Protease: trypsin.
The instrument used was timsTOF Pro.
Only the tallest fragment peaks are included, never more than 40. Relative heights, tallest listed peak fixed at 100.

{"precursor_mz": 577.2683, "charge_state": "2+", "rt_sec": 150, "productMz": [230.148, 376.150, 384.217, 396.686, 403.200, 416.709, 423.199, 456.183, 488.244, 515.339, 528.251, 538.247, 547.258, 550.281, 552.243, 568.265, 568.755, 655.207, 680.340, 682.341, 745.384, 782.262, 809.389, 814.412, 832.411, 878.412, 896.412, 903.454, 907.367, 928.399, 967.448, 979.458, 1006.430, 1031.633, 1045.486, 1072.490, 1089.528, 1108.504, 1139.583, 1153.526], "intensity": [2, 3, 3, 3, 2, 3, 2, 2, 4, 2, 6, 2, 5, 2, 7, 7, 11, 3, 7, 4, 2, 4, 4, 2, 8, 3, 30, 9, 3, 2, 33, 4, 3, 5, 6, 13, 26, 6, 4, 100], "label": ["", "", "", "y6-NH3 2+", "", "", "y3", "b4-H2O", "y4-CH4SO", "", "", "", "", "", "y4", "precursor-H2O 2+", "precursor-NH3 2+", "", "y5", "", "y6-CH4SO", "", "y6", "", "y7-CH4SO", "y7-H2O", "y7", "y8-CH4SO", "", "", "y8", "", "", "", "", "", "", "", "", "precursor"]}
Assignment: WASEKEM[+15.9949]TR [confident]
Formula: C48H76N14O17S
Precursor mass error: -1.1 ppm
Matched intensity: 67%
Cleavages seen: 6 of 8